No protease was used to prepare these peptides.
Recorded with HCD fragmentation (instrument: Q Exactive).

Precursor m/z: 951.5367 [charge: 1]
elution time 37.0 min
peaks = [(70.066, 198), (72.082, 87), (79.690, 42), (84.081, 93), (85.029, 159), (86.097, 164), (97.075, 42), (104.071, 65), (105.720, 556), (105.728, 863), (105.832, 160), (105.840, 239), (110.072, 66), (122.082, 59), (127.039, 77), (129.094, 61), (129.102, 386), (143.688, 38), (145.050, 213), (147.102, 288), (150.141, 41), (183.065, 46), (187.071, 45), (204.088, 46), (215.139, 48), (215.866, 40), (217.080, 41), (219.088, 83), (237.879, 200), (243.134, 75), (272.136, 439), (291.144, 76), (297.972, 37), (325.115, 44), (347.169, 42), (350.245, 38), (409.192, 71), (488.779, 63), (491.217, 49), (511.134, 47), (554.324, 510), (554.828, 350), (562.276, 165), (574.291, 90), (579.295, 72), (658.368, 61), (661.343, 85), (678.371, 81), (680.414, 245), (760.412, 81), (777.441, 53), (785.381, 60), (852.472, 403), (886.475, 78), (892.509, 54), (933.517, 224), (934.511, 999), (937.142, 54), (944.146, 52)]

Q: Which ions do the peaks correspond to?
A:
* 72.082 = Imm-V
* 110.072 = Imm-H
* 272.136 = b2
* 409.192 = b3
* 562.276 = b5-NH3
* 579.295 = b5
* 661.343 = b6-NH3
* 678.371 = b6
* 680.414 = y7
* 760.412 = b7-NH3
* 777.441 = b7
* 933.517 = parent-H2O
* 934.511 = parent-NH3

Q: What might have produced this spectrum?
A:
1. RDHAVVVGV, confident

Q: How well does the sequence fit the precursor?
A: The calculated m/z comes out at 951.5370, for an error of -0.4 ppm.

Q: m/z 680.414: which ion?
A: At m/z 680.414 the ion is y7, which denotes the last 7 residues (HAVVVGV), charge 1+.